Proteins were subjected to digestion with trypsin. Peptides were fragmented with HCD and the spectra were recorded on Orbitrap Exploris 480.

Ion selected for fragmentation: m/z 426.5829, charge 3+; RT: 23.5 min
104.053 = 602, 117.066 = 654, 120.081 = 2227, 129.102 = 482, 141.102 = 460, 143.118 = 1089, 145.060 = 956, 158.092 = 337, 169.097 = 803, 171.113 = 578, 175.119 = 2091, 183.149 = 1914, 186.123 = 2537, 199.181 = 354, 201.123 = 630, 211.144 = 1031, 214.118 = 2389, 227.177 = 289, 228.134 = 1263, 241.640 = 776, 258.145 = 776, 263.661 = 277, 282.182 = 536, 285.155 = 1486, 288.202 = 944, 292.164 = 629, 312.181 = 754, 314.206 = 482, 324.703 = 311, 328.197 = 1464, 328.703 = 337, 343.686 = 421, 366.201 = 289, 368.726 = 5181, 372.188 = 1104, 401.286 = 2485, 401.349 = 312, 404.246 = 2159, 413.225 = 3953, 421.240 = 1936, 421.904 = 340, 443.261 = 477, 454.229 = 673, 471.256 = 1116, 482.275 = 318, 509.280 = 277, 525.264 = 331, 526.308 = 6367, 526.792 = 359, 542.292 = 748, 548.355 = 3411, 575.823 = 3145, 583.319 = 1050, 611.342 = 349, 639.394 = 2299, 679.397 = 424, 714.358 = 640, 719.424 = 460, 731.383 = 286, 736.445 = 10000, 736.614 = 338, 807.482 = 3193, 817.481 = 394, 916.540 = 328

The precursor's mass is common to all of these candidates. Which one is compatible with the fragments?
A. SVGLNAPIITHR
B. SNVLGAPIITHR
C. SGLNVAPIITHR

It's C: SGLNVAPIITHR. The b and y ions that match come to 12 for A, 12 for B and 15 for C.

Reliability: 0.99
Annotated peaks: 117.066 a2, 141.102 AP-CO internal, 143.118 GL-CO internal, 145.060 b2, 158.092 y1-NH3, 169.097 AP internal, 171.113 GL internal, 175.119 y1, 183.149 PI-CO internal, 186.123 NV-CO internal, 199.181 II-CO internal, 211.144 PI internal, 214.118 NV internal, 227.177 II internal, 228.134 LN internal, 258.145 b3, 263.661 y4²⁺, 282.182 API internal, 285.155 GLN internal, 312.181 y2, 368.726 y6²⁺, 372.188 b4, 404.246 y7²⁺, 413.225 y3, 443.261 a5, 454.229 b5-NH3, 471.256 b5, 509.280 y4-NH3, 525.264 b6-NH3, 526.308 y4, 542.292 b6, 639.394 y5, 719.424 y6-NH3, 736.445 y6, 807.482 y7